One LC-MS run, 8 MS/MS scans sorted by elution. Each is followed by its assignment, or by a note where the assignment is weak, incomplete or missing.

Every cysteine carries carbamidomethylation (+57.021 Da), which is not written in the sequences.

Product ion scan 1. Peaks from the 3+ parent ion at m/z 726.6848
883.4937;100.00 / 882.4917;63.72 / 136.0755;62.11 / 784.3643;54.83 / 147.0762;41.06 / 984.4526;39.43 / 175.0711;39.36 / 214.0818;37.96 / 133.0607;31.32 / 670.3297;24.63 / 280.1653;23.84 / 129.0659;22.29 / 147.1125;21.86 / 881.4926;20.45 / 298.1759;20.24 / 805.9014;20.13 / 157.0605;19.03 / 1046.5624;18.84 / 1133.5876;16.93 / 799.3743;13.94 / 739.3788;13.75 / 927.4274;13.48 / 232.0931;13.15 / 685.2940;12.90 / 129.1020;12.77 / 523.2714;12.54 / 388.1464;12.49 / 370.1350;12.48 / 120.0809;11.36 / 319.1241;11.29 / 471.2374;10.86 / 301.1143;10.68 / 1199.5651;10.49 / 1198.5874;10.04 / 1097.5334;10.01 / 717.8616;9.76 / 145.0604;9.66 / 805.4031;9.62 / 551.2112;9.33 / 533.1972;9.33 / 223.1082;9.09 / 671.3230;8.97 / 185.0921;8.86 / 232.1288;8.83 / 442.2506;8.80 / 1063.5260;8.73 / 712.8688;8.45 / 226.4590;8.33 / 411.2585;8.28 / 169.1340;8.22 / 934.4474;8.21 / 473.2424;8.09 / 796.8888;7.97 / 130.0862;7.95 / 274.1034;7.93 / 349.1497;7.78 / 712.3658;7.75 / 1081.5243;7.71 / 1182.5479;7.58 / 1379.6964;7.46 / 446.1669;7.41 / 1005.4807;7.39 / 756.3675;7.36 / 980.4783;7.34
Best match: THLM[Oxidation]DAVPVTLGQEFGGYAR
Probability: 90%
Explained intensity: 33%
Backbone bonds with an ion: 9 of 19
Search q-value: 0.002
Fragment matches: imm(Y) (136.0755), b7 (784.3643), y9 (984.4526), y6 (670.3297), PVT-H2O internal (280.1653), PVT internal (298.1759), y7 (799.3743), y8 (927.4274), b6 (685.2940), y5 (523.2714), imm(F) (120.0809), y11 (1198.5874), y10 (1097.5334), b10-H2O (1063.5260), PVTL internal (411.2585), GGYA internal (349.1497), b10 (1081.5243), b13 (1379.6964), a7 (756.3675), b9 (980.4783)

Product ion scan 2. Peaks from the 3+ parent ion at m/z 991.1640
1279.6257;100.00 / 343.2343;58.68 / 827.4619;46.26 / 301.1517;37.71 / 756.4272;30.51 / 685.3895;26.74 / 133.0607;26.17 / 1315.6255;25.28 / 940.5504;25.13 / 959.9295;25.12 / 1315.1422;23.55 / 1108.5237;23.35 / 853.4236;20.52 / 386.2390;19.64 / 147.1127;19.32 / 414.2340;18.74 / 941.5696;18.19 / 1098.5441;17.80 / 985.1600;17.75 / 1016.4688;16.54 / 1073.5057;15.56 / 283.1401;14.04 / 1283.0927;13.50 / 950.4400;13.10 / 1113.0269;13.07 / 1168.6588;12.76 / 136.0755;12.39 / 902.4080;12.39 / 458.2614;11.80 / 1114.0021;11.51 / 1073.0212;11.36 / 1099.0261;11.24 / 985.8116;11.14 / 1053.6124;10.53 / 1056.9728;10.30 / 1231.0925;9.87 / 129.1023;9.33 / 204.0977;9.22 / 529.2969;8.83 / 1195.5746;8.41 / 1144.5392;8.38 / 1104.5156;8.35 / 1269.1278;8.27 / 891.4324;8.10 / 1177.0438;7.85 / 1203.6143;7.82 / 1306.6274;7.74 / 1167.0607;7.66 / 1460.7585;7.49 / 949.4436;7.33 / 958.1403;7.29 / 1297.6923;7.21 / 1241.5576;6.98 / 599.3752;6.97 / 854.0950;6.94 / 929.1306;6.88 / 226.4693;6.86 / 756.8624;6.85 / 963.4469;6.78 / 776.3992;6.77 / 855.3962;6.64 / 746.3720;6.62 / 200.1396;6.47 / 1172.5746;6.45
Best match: VSNLPAGHGLNAATGEYEDLLAAGVADPVK and a sodium ion in place of a proton (+21.982 Da), position not fixed by the fragments
Probability: 90%
Fragment matches: y26^2+ (1279.6257), y3 (343.2343), y9 (827.4619), b3 (301.1517), y8 (756.4272), y7 (685.3895), y10 (940.5504), b19^2+ (959.9295), b27^2+ (1315.1422), b22^2+ (1108.5237), a4 (386.2390), y1 (147.1127), b4 (414.2340), y22^2+ (1098.5441), precursor-H2O^3+ (985.1600), b20^2+ (1016.4688), b3-H2O (283.1401), y12 (1168.6588), imm(Y) (136.0755), b18^2+ (902.4080), y4 (458.2614), b21^2+ (1073.0212), y11 (1053.6124), y25^2+ (1231.0925), y1-H2O (129.1023), y5 (529.2969), y24^2+ (1195.5746), b27-NH3^2+ (1306.6274), y23^2+ (1167.0607), y14 (1460.7585), y29^3+ (958.1403), y13 (1297.6923), y28^3+ (929.1306), b8 (776.3992), b24^2+ (1172.5746)

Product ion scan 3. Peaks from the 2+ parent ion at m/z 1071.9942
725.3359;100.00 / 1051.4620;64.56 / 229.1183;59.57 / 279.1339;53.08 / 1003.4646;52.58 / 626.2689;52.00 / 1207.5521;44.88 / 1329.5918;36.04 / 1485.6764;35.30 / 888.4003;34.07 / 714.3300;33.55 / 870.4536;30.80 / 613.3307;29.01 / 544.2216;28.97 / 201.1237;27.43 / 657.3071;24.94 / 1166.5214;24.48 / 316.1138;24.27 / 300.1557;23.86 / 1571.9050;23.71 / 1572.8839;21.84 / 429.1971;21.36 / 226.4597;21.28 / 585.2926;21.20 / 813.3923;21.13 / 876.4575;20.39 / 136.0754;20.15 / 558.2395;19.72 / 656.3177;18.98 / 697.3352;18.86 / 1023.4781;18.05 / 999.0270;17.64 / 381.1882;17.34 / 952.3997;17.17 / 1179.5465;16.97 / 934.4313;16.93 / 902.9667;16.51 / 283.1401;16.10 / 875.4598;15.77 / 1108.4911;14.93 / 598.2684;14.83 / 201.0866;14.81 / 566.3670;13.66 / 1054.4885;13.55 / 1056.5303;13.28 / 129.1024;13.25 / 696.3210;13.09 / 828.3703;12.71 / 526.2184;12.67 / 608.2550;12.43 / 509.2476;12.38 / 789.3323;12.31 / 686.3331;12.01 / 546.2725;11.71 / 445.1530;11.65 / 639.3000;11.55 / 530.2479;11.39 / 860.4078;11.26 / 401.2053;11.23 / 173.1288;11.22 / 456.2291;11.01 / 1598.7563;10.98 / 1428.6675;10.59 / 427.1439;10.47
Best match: VEAEDLGVYYCLQGTYYP at M+3
Probability: 90%
Explained intensity: 28%
Backbone bonds with an ion: 8 of 17
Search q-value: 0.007
Fragment matches: b2 (229.1183), y2 (279.1339), b7 (714.3300), b5 (544.2216), a2 (201.1237), b6 (657.3071), AED internal (316.1138), b3 (300.1557), b4 (429.1971), b8 (813.3923), imm(Y) (136.0754), b7-H2O (696.3210), b5-H2O (526.2184), a7 (686.3331), EAED internal (445.1530), b6-H2O (639.3000), a4 (401.2053)

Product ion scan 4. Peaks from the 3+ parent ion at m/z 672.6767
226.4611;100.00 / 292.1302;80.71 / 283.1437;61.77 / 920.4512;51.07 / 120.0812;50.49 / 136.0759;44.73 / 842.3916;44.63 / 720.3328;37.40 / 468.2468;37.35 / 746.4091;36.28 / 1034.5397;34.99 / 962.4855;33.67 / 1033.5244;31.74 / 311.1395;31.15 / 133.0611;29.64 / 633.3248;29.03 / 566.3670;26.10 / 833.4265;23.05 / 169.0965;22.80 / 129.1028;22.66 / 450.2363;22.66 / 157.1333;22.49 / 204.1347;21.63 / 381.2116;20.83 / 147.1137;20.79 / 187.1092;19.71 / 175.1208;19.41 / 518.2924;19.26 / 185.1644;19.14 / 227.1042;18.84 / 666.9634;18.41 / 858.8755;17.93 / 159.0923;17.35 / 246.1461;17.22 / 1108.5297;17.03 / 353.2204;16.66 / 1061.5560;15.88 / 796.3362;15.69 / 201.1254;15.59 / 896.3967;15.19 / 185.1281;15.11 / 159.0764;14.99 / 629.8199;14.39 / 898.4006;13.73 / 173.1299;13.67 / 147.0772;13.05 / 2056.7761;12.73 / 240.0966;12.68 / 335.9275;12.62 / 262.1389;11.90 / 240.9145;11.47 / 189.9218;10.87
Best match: ALAEQEEAIVSELN[Deamidated]SVQGK
Probability: 90%
Next best: ALAEQEEAIVSELNSVQ[Deamidated]GK, probability 5%
The doubt is over which residue is modified.
Explained intensity: 22%
Backbone bonds with an ion: 9 of 18
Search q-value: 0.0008
Fragment matches under the best match: b8 (842.3916), y7 (746.4091), y9 (962.4855), y6 (633.3248), y1-H2O (129.1028), a2 (157.1333), y2 (204.1347), y1 (147.1137), y2-NH3 (187.1092), y5 (518.2924), y10 (1061.5560), b2 (185.1281)

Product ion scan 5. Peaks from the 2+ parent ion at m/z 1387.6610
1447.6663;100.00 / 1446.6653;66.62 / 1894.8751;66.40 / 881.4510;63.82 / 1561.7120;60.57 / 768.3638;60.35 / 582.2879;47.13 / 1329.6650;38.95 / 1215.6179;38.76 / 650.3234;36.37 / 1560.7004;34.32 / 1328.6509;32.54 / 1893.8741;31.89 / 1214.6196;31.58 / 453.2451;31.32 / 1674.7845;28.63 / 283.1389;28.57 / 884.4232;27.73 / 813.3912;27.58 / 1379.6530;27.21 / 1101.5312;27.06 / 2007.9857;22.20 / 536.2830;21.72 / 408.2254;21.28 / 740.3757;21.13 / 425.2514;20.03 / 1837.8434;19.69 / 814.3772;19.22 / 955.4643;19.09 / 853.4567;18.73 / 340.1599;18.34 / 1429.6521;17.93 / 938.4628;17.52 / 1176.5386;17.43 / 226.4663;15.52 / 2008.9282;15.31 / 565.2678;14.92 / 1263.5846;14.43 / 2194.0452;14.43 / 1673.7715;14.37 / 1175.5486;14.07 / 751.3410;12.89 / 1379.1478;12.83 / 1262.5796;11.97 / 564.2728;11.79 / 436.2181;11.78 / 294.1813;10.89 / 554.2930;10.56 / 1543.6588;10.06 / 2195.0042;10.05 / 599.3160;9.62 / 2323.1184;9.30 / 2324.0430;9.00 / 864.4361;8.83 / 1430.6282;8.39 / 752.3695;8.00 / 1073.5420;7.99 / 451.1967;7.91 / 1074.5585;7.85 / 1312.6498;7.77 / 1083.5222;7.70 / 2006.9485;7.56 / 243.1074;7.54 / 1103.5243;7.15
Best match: PGQGLEWIGRIAPGSGSTYYNEM[Oxidation]FK
Probability: 70%
Next best: PGQGLEWIGRIAP[Oxidation]GSGSTYYNEMFK, probability 15%
The doubt is over which residue is modified.
Fragment matches under the best match: y17 isotope (1894.8751), b8 (881.4510), b7 (768.3638), b6 (582.2879), y17 (1893.8741), b5 (453.2451), b3 (283.1389), precursor-NH3^2+ isotope (1379.6530), a5 (425.2514), b19-H2O^2+ (955.4643), a8 (853.4567), b4 (340.1599), b9 (938.4628), b6-NH3 (565.2678), b7-NH3 (751.3410), precursor-NH3^2+ (1379.1478), b6-H2O (564.2728), b5-NH3 (436.2181), y2 (294.1813), a6 (554.2930), b8-NH3 (864.4361), y18 (2006.9485), GQG internal (243.1074)

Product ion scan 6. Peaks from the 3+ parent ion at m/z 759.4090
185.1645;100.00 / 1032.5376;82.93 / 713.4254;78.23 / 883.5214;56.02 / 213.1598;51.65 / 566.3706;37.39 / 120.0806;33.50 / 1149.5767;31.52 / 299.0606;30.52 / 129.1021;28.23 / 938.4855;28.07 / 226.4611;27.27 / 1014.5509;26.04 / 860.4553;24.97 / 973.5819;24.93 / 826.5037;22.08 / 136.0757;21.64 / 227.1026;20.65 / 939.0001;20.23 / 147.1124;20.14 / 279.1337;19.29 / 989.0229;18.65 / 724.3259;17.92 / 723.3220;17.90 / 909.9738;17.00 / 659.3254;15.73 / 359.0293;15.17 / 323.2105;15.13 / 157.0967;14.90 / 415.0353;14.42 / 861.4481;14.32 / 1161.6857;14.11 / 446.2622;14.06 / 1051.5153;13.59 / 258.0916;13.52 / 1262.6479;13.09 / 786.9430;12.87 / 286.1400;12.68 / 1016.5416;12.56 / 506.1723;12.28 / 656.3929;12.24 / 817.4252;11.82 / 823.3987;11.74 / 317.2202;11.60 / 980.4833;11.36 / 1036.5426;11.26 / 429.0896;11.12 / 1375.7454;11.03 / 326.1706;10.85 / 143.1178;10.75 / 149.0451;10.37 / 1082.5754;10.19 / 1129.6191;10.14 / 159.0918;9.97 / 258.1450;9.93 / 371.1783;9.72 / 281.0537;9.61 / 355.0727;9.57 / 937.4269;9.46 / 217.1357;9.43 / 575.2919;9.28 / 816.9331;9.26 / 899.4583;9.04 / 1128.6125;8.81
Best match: IVSTGVSGLSPEIMGLGPIEAVK, carrying a sodium ion in place of a proton (+21.982 Da) at an undetermined site
Probability: 90%
Fragment matches: a2 (185.1645), y21^2+ (1032.5376), y7 (713.4254), y9 (883.5214), b2 (213.1598), b12 (1149.5767), y1-H2O (129.1021), y19^2+ (938.4855), y10 (1014.5509), y17^2+ (860.4553), y8 (826.5037), y1 (147.1124), y20^2+ (989.0229), y18^2+ (909.9738), GV internal (157.0967), y4 (446.2622), b13 (1262.6479), y6 (656.3929), y3 (317.2202), y13 (1375.7454), TGV internal (258.1450), y16^2+ (816.9331)

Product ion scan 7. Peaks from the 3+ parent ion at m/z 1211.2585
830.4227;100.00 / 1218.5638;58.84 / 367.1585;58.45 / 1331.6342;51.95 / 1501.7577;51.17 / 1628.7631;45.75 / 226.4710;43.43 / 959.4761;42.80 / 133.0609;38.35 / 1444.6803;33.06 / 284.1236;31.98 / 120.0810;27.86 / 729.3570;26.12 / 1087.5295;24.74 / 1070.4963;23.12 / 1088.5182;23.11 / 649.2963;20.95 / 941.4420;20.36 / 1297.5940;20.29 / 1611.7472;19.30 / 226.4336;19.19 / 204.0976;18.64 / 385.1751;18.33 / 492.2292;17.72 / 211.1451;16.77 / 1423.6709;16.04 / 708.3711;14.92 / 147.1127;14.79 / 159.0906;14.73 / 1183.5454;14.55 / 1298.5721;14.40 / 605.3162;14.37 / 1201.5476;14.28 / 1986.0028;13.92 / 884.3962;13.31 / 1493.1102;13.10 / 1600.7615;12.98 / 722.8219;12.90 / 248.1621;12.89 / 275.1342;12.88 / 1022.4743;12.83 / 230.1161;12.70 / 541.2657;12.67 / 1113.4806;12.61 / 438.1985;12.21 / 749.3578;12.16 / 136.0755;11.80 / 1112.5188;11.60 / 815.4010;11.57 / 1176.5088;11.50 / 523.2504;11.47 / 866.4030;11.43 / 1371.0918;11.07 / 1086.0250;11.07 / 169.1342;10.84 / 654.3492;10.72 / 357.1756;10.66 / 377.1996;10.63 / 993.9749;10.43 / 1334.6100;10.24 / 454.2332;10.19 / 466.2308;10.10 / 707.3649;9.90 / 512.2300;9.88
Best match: IMAGLDQPNNGDAFLAP[Oxidation]DATVGILMQEPQLDETK at M+3
Probability: 90%
Explained intensity: 48%
Backbone bonds with an ion: 15 of 33
Fragment matches: y7 (830.4227), y10 (1218.5638), y11 (1331.6342), y13 (1501.7577), b16 (1628.7631), y8 (959.4761), b14 (1444.6803), imm(F) (120.0810), b7 (729.3570), y9 (1087.5295), y9-NH3 (1070.4963), y8-H2O (941.4420), b13 (1297.5940), b16-NH3 (1611.7472), y4 (492.2292), y1 (147.1127), y5 (605.3162), y10-NH3 (1201.5476), y2 (248.1621), LDQ internal (357.1756), y3 (377.1996)

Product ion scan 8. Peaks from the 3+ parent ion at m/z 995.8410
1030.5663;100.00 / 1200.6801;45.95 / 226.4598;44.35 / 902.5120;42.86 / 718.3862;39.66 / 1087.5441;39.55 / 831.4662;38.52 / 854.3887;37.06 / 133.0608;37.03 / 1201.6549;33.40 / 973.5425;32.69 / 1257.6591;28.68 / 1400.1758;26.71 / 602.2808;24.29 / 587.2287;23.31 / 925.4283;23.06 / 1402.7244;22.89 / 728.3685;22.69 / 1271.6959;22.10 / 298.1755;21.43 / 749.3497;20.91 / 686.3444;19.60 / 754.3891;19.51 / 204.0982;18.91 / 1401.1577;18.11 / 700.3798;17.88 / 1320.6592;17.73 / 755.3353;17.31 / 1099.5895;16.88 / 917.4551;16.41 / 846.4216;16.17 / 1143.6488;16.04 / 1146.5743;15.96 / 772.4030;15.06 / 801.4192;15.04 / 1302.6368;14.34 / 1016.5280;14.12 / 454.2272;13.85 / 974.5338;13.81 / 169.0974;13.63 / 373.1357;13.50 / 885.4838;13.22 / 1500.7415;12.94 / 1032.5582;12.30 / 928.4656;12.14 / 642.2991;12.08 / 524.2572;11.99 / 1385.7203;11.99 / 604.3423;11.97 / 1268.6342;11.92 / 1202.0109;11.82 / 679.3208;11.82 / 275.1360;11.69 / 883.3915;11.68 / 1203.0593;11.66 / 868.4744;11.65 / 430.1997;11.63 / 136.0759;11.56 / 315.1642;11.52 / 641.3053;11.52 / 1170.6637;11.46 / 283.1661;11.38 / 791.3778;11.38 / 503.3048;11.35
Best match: VDADADPAVAGLLGCGVMAGIGAAINTGAVTR at M+2
Probability: 90%
Explained intensity: 37%
Backbone bonds with an ion: 12 of 31
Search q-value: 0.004
Fragment matches: y11 (1030.5663), y13 (1200.6801), y9 (902.5120), y7 (718.3862), y8 (831.4662), b9 (854.3887), y10 (973.5425), b6 (587.2287), b10 (925.4283), y14 (1271.6959), y7-H2O (700.3798), y12 (1143.6488), DADA internal (373.1357), y9-NH3 (885.4838), y15-NH3 (1385.7203), y6 (604.3423)

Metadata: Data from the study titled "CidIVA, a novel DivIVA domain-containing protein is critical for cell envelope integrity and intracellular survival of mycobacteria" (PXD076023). Recorded for this sample: organism: Mycobacterium smegmatis; material: cell lysate immunoprecipitate; treatment: anti-FLAG pull-down; time: 12 h growth. Digestion: trypsin. Tandem mass spectra were obtained on orbitrap by means of HCD fragmentation.